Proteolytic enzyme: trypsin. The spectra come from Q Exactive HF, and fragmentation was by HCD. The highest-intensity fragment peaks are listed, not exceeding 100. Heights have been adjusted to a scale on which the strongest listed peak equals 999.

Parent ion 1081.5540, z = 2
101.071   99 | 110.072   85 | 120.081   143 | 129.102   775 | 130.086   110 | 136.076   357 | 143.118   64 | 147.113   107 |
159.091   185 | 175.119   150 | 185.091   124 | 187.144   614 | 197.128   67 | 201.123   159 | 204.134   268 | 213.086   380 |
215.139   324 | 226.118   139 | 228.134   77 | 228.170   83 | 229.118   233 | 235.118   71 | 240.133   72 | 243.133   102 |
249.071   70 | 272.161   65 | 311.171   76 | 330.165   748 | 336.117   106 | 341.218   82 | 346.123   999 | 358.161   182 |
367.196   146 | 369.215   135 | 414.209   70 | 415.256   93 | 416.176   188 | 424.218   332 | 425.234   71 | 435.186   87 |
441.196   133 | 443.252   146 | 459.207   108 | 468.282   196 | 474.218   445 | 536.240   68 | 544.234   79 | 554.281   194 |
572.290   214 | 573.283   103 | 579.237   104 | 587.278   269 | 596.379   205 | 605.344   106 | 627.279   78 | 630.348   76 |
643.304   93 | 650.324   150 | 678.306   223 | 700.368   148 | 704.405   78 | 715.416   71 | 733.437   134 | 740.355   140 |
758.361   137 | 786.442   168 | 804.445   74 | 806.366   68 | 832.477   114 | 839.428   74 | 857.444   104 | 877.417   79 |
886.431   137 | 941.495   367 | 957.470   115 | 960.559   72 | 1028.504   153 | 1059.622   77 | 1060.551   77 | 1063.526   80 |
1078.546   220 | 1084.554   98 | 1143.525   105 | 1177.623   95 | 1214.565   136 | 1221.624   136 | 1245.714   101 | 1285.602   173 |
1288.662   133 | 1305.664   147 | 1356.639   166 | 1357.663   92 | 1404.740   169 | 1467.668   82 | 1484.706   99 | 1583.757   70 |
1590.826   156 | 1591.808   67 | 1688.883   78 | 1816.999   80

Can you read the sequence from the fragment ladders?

Given a precursor m/z of 1081.5540 and a charge of 2+, the neutral mass equals 2161.093 Da.

y ladder as read from the C-terminus, with water plus a proton (19.018) as the base:
y2 249.071: +230.053 = tentatively D + D
y3 346.123: +97.052 = P
y4 474.218: +128.095 = K
y5 573.283: +99.065 = V
y? 941.495: +368.212 = residues not identified by this step
y? 1078.546: +137.051 = H
y? 1177.623: +99.077 = V
y? 1305.664: +128.041 = Q
y? 1404.740: +99.076 = V
y? 1590.826: +186.086 = W
From: last y ion; to: whole peptide (MH+); difference: 571.27 = residues not identified by this step

b ladder from the N-terminus, baseline proton = 1.007:
b2 215.139: +214.132 = a gap (could be L/I + T, in either order)
b3 330.165: +115.026 = D
b4 443.252: +113.087 = L/I
b5 572.290: +129.038 = E
b6 758.361: +186.071 = W
b7 857.444: +99.083 = V
b9 1084.554: +227.110 = a gap (could be L/I + N, or Q + V, in either order)
b10 1221.624: +137.070 = H
b? 1688.883: +467.259 = residues not identified by this step

These singly charged ions give only part of the sequence: <gap 214.132>DLEWVQVH<gap 368.212>VKP<gap 230.053>. L is written for L/I.

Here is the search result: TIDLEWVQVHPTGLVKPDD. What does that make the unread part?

214.132 Da is TI, whose residues add up to 214.132.
368.212 Da is PTGL, whose residues add up to 368.206.
230.053 Da is DD, whose residues add up to 230.054.
Calculated mass 2161.106 Da; observed 2161.093 Da.

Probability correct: 99%
Labelled peaks:
immonium Q: 101.071
immonium H: 110.072
immonium W: 159.091
int PD-CO: 185.091
a2: 187.144
b2-H2O: 197.128
int ID-CO: 201.123
int PD: 213.086
b2: 215.139
int VQ: 228.134
int VK: 228.170
int ID: 229.118
int HP: 235.118
int LE: 243.133
y2: 249.071
int TGL: 272.161
b3: 330.165
y3: 346.123
int DLE: 358.161
int PTGL: 369.215
a4: 415.256
b4-H2O: 425.234
b4: 443.252
int PTGLV: 468.282
y4: 474.218
b5-H2O: 554.281
b5: 572.290
y5: 573.283
int PTGLVK: 596.379
b6-H2O: 740.355
b6: 758.361
b7-H2O: 839.428
b7: 857.444
y9: 941.495
y10-H2O: 1060.551
y10: 1078.546
b9: 1084.554
y11: 1177.623
b10: 1221.624
y12-NH3: 1288.662
y12: 1305.664
y13: 1404.740
y14: 1590.826
b15: 1688.883
b16: 1816.999